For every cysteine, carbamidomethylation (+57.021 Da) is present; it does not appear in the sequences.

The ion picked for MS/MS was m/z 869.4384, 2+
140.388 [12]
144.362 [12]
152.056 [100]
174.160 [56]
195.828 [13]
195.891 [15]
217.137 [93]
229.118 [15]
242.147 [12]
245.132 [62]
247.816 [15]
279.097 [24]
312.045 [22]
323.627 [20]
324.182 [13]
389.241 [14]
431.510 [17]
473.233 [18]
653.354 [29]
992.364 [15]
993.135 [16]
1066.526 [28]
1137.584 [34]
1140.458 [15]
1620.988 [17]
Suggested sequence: IMLDQAGNELTYIEK
Conf.: fairly confident
Not ruled out: none found
Modified residues: none
Theoretical neutral mass: 1736.8655 Da
Precursor error: -1.9 ppm
Matched intensity: 34%
Cleavages seen: 4 of 14
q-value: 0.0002
Taxon: Caenorhabditis elegans
Measured neutral mass: 1736.862 Da
Fragment assignments:
- y3, 389.241
- y5, 653.354
- y10, 1137.584
- b2, 245.132
- a2, 217.137

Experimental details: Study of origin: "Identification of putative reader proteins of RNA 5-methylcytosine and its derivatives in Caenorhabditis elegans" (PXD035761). Species: Caenorhabditis elegans. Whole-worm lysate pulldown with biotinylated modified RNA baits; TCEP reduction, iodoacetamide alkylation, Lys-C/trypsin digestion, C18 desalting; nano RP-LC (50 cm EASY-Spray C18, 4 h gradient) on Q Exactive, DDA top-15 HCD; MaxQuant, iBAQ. Experimental condition: material: whole worm lysate, RNA bait pulldown; time: gravid adult; medium: NGM plates with E. coli HB101. Proteins were cut into peptides with trypsin. These spectra were measured on Q Exactive. Fragment peaks have been charge-reduced to 1+ wherever their charge could be determined.